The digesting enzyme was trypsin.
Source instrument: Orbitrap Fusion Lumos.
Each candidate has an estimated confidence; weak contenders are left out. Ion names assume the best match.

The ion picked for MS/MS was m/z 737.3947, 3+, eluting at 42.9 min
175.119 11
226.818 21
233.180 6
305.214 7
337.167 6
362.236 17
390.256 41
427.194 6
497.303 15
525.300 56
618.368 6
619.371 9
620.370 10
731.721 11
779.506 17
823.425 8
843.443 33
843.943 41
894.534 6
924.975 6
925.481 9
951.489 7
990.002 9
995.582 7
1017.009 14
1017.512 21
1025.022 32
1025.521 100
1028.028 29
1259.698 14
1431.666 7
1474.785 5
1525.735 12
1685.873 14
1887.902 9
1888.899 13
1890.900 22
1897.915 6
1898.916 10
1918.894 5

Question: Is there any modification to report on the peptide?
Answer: Yes, list a TMTpro tag on the N-terminus and a TMTpro tag on K13.

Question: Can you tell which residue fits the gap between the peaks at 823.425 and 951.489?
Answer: The residue mass of glutamine (Q) is 128.059, which matches the gap of 128.064.

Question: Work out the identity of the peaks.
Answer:
- y1+ +R, 175.119
- y4+ +ATK(tmtpro), 779.506
- y4++, 390.256
- y5+ +D, 894.534
- y6+ +T, 995.582
- y8+ +YT, 1259.698
- y10+ +SQ, 1474.785
- y12+ +PN, 1685.873
- y12++, 843.443
- y13++ +Y, 924.975
- b1+ +(tmtpro)-G, 362.236
- b2+ +Y, 525.300
- b5+ +PNS, 823.425
- b6+ +Q, 951.489
- b10+, 1431.666
- a2+, 497.303
- p-NH3+++, 731.721
- internal PNSQ, 427.194
- intact tag, 305.214
- y12++ isotope, 843.943
- y13++ isotope, 925.481

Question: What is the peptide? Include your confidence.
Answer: (tmtpro)-GYPNSQYTTDATK(tmtpro)R - 0.99

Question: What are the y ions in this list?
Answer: y1, y4, y5, y6, y8, y10, y12 and y13.